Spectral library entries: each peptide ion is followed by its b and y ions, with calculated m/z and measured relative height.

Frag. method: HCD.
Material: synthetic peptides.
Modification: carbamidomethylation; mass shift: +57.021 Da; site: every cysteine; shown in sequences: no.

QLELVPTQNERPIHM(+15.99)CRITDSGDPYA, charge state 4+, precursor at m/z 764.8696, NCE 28
242.150 42 b(2)
253.118 37 y(2)
350.171 100 y(3)
371.193 28 b(3)
484.277 26 b(4)
583.345 14 b(5)
825.378 19 y(21)^3+
826.364 7 y(14)^2+
858.401 5 y(22)^3+
864.760 7 b(22)^3+
903.102 7 b(23)^3+
935.453 5 b(24)^3+
1224.610 5 b(20)^2+
1237.563 17 y(21)^2+

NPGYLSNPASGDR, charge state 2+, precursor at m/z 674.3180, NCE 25
175.119 5 y(1)
212.103 23 b(2)
269.124 15 b(3)
290.146 1 y(2)
347.167 5 y(3)
358.670 1 y(7)^2+
432.188 20 b(4)
434.199 7 y(4)
458.728 2 y(9)^2+
505.237 3 y(5)
540.259 2 y(10)^2+
545.272 17 b(5)
568.770 4 y(11)^2+
602.289 49 y(6)
617.297 100 y(12)^2+
632.304 8 b(6)
716.332 27 y(7)
746.347 6 b(7)
803.364 69 y(8)
843.400 1 b(8)
914.437 1 b(9)
916.448 57 y(9)
1001.469 1 b(10)
1079.512 23 y(10)
1136.533 21 y(11)
1173.517 1 b(12)

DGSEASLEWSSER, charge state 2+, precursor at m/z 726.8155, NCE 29
173.056 10 b(2)
175.119 10 y(1)
260.088 14 b(3)
304.162 2 y(2)
389.130 8 b(4)
391.194 13 y(3)
460.167 6 b(5)
478.226 31 y(4)
547.199 4 b(6)
660.284 2 b(7)
664.305 59 y(5)
789.326 2 b(8)
793.348 66 y(6)
906.432 42 y(7)
993.464 100 y(8)
1064.501 65 y(9)
1193.543 13 y(10)
1280.575 2 y(11)

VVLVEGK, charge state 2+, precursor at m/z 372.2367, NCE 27
147.113 3 y(1)
199.144 28 b(2)
204.134 24 y(2)
273.168 2 y(5)^2+
312.228 3 b(3)
322.703 1 y(6)^2+
333.177 31 y(3)
411.297 1 b(4)
432.245 23 y(4)
545.329 100 y(5)
644.398 25 y(6)

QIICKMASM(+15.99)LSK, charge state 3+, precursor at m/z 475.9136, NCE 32
147.113 60 y(1)
234.145 47 y(2)
242.150 7 b(2)
291.152 3 y(5)^2+
347.229 28 y(3)
355.234 7 b(3)
456.238 29 y(8)^2+
494.264 19 y(4)
515.265 4 b(4)
536.253 95 y(9)^2+
581.296 64 y(5)
592.795 34 y(10)^2+
640.314 7 b(11)^2+
649.337 4 y(11)^2+
652.333 100 y(6)
783.374 89 y(7)
845.437 3 b(7)
911.469 34 y(8)
932.469 4 b(8)
1071.500 7 y(9)

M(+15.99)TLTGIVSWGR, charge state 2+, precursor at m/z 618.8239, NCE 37
175.119 18 y(1)
232.140 9 y(2)
249.090 63 b(2)
362.174 16 b(3)
418.220 11 y(3)
438.240 1 y(8)^2+
463.222 3 b(4)
505.252 34 y(4)
520.244 1 b(5)
604.320 51 y(5)
717.404 14 y(6)
774.426 71 y(7)
875.473 100 y(8)
988.557 44 y(9)
1089.605 11 y(10)

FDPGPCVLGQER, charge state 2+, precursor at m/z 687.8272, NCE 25
175.119 1 y(1)
263.103 2 b(2)
304.162 1 y(2)
360.155 1 b(3)
417.177 1 b(4)
432.220 1 y(3)
479.742 7 y(8)^2+
489.242 3 y(4)
508.253 1 y(9)^2+
556.779 100 y(10)^2+
602.326 3 y(5)
614.293 4 y(11)^2+
701.394 1 y(6)
773.329 1 b(7)
861.425 1 y(7)
886.413 1 b(8)
958.477 4 y(8)
1015.499 3 y(9)
1071.493 1 b(10)
1112.552 3 y(10)
1200.535 1 b(11)

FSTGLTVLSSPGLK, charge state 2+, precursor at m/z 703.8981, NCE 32
147.113 29 y(1)
235.108 20 b(2)
260.197 7 y(2)
317.218 8 y(3)
393.177 10 b(4)
414.271 84 y(4)
501.303 28 y(5)
588.335 51 y(6)
701.419 86 y(7)
800.488 53 y(8)
901.535 100 y(9)
1014.619 13 y(10)
1071.641 26 y(11)
1172.688 18 y(12)

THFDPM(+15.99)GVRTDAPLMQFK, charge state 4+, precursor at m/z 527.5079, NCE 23
147.113 5 y(1)
239.114 14 b(2)
251.108 1 b(4)^2+
277.144 1 y(4)^2+
294.181 5 y(2)
299.635 5 b(5)^2+
373.152 4 b(6)^2+
382.212 26 y(6)^2+
386.182 4 b(3)
422.240 10 y(3)
425.193 2 b(11)^3+
448.872 4 b(12)^3+
481.222 1 b(13)^3+
501.209 34 b(4)
536.274 41 y(14)^3+
553.280 36 y(4)
562.597 1 b(15)^3+
598.262 26 b(5)
623.639 1 y(16)^3+
637.285 15 b(11)^2+
666.364 14 y(5)
672.804 100 b(12)^2+
681.864 14 y(12)^2+
755.381 5 y(13)^2+
763.417 8 y(6)
777.872 9 b(14)^2+
803.908 2 y(14)^2+
907.422 1 b(16)^2+